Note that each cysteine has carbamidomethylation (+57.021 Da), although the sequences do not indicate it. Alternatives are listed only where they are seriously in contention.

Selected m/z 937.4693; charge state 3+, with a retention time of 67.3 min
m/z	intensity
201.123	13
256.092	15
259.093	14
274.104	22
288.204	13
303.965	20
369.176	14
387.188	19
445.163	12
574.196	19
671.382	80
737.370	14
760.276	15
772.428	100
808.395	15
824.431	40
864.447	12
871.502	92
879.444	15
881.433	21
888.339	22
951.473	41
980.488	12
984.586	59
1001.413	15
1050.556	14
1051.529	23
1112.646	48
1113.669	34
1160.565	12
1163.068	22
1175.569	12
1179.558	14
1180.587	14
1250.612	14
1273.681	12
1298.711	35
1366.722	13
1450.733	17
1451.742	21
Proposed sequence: GESLVAEEAHSHLSLAEVGTEEFLQK (0.90)
Modifications: none
Elemental formula: C122H192N32O44
Monoisotopic mass: 2809.3770 Da
Mass error: +3.2 ppm
Bonds covered: 7 of 25
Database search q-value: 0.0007
Protein match: Obscurin (Obscn, A2AAJ9)
Residues: 6462-6487
Order not fixed by the main ion series: G1-S3, A6-L13, S14-L15, A16-E17, G19-K26
Interpreted peaks: 951.473 -> y8+, 1050.556 -> y9+, 1250.612 -> y11+, 1450.733 -> y13+, 1163.068 -> y21++, 274.104 -> b3+, 387.188 -> b4+, 256.092 -> b3-H2O+, 369.176 -> b4-H2O+, 1451.742 -> y13+ M+1

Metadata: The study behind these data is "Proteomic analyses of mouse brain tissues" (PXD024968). The material is from Mus musculus. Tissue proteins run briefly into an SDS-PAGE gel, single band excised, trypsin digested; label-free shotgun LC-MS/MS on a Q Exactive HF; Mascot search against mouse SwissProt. Digestion enzyme: trypsin. The mass spectrometer used was Q Exactive HF, with HCD as the fragmentation method.